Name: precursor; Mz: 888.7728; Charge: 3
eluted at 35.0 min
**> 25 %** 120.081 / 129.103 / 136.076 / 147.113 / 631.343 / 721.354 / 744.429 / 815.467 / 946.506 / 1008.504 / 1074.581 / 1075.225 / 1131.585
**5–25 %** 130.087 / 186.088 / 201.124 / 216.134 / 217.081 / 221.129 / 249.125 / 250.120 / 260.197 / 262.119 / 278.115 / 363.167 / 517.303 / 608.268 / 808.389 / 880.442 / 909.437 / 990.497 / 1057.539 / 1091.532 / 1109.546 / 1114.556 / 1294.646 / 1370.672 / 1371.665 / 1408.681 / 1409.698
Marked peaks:
120.08 → immonium F
129.10 → y1-H2O
130.09 → y1-NH3
136.08 → immonium Y
147.11 → y1
186.09 → int GQ
201.12 → int IS
216.13 → b2
221.13 → int TF-CO
249.13 → int TF
250.12 → int NY-CO
260.20 → y2
262.12 → int FN
278.12 → int NY
363.17 → int TFN
517.30 → y4
608.27 → b5
631.34 → y5
721.35 → b6
744.43 → y6
808.39 → b7
815.47 → y7
909.44 → b8
946.51 → y8
990.50 → b9-H2O
1008.50 → b9
1057.54 → y9-NH3
1074.58 → y9
1091.53 → b10-H2O
1109.55 → b10
1114.56 → y10-NH3
1131.59 → y10
1294.65 → y11
1370.67 → b12
1371.67 → b12 13C
1408.68 → y12
Peptide: SKNYDISTVTFNYGQMALNQEIK
Certainty: confident
Share of listed intensity explained: 93%
Bonds covered: 18 of 22
Protein's organism: Methanococcus maripaludis

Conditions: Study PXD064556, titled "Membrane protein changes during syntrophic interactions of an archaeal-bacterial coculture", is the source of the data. Species listed for the study: Nitratidesulfovibrio vulgaris str. Hildenborough and Methanococcus maripaludis S2. Conditions of this sample: treatment: monoculture; material: whole cells; medium: CCMA medium, anaerobic, 37 °C; time: stationary phase. The proteins had been digested by trypsin. Mass spectrometer Orbitrap Exploris 480, fragmentation HCD.